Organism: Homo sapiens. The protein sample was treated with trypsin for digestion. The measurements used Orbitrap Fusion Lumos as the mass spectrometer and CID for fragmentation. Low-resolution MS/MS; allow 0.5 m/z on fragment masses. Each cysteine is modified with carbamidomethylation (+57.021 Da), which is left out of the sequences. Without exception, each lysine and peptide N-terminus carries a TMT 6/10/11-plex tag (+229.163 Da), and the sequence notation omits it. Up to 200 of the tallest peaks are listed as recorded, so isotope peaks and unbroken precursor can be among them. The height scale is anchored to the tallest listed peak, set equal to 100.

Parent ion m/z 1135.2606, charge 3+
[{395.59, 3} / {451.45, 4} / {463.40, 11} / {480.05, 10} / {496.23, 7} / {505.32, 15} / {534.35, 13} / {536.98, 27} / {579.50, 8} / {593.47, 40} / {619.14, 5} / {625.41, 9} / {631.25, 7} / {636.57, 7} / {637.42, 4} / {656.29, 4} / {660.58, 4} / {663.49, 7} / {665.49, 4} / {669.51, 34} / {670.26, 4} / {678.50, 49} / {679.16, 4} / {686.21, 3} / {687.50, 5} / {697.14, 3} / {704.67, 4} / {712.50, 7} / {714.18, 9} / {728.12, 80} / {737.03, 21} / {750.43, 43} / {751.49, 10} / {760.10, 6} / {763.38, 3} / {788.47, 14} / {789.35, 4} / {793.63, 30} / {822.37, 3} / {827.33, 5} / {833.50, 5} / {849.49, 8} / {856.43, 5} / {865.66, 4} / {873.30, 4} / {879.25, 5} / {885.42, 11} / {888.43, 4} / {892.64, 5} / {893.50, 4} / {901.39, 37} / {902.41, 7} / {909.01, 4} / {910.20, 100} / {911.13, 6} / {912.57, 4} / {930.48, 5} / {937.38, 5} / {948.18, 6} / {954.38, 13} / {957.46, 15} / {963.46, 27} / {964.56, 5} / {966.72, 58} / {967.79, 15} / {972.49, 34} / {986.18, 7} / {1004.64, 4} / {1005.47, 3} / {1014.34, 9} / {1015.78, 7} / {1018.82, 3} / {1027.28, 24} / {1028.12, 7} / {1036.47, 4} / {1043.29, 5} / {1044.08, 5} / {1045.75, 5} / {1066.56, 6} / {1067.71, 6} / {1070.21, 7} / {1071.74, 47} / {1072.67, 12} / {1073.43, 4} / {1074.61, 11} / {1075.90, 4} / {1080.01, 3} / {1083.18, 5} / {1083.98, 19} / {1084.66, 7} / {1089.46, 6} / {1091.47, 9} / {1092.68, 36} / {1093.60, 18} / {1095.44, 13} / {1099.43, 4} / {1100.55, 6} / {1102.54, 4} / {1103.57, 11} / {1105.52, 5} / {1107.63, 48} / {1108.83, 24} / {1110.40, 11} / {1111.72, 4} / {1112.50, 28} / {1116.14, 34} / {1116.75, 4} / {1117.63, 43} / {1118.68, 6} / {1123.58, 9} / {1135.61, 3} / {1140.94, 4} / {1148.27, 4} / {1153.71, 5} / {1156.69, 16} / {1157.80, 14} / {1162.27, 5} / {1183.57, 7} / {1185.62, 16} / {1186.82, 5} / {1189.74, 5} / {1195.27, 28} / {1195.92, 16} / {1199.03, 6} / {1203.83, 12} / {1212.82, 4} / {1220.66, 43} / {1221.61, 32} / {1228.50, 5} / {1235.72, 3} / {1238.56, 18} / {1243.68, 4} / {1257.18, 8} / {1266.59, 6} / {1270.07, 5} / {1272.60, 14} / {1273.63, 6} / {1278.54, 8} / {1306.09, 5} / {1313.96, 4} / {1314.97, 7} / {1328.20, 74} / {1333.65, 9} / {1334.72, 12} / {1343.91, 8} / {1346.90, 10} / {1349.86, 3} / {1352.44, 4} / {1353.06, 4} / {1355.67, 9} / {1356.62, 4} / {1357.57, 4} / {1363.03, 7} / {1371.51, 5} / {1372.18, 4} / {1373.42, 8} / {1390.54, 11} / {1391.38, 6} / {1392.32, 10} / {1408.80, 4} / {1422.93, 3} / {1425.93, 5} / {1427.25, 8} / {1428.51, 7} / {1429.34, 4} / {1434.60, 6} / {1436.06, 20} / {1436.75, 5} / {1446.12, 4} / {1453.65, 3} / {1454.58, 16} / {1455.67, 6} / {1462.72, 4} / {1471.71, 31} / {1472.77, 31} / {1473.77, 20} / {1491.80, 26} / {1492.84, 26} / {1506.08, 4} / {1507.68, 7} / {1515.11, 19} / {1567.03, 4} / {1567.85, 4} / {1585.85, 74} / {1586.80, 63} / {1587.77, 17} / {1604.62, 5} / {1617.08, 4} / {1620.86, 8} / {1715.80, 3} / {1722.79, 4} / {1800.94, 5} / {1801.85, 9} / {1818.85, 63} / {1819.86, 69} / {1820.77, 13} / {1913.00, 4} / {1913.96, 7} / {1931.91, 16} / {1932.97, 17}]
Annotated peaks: 463.40 [y2 +SK]; 534.35 [y3 +A]; 663.49 [y4 +E]; 750.43 [y5 +S]; 849.49 [y6 +V]; 963.46 [y7 +N]; 1220.66 [y9 +QE]; 1333.65 [y10 +L]; 1491.80 [y12 +GT]; 1620.86 [y13 +E]; 1818.85 [y15 +PT]; 910.20 [y15^2]; 1931.91 [y16 +L]; 966.72 [y16^2]; 1066.56 [y18^2 +TV]; 1110.40 [y19^2 +S]; 1390.54 [y24^2]; 496.23 [b2 +EH]; 625.41 [b3 +E]; 788.47 [b4 +Y]; 901.39 [b5 +L]; 480.05 [b6^2 +G]; 536.98 [b7^2 +N]; 1185.62 [b8 +L]; 593.47 [b8^2]; 1272.60 [b9 +S]; 1472.77 [b11 +TV]; 737.03 [b11^2]; 1585.85 [b12 +L]; 793.63 [b12^2]; 1913.00 [b15 +PTE]; 1156.69 [b19^2]; 1278.54 [b21^2 +EN]; 1436.06 [b24^2 +VSE]; 1471.71 [b25^2 +A]; 1074.61 [y8-H2O]; 1355.67 [b10-H2O]; 1027.28 [b17-H2O^2]; 957.46 [b15^2 or y16-H2O^2]; 1092.68 [y8 or b18^2]; 751.49 [y5 13C]; 789.35 [b4 13C]; 902.41 [b5 13C]; 964.56 [y7 13C]; 1186.82 [b8 13C]; 1221.61 [y9 13C]; 1273.63 [b9 13C]; 1492.84 [y12 13C]; 1586.80 [b12 13C]; 1819.86 [y15 13C]; 1932.97 [y16 13C]
Leading candidate: EHEYLGNLSTVLPTEGTLQENVSEASK - 99%
Mods: only the fixed ones
Elemental formula: C142[13C]8H241N35[15N]2O52
Theoretical neutral mass: 3402.7560 Da
Explained intensity: 46%
Backbone bonds with an ion: 21 of 26
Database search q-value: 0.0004
Source protein: Reticulon-4 (RTN4, Q9NQC3)
Protein positions: 248-274
Protein's organism: Homo sapiens
Precursor neutral mass: 3402.760 Da